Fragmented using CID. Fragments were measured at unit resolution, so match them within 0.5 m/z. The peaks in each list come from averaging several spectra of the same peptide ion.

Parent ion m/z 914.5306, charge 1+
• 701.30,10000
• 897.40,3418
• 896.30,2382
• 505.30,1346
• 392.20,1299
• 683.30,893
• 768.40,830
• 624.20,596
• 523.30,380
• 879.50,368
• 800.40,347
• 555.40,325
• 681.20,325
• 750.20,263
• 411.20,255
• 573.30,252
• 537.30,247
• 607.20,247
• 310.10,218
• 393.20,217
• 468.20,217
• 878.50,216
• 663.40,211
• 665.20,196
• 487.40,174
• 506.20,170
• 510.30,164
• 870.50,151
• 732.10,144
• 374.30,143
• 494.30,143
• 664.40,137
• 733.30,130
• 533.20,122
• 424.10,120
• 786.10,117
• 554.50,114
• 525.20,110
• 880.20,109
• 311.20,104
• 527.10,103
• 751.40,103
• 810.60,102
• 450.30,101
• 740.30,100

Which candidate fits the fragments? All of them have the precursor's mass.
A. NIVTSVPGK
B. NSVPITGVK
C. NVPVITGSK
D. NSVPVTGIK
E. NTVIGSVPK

Pick C, NVPVITGSK.

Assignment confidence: almost certain, 99%
Marked peaks: 392.20 [y4 or b4-H2O] | 505.30 [b5-H2O or y5] | 523.30 [b5] | 663.40 [b7-H2O] | 683.30 [y7-H2O] | 701.30 [y7] | 768.40 [b8] | 800.40 [y8] | 897.40 [precursor-NH3]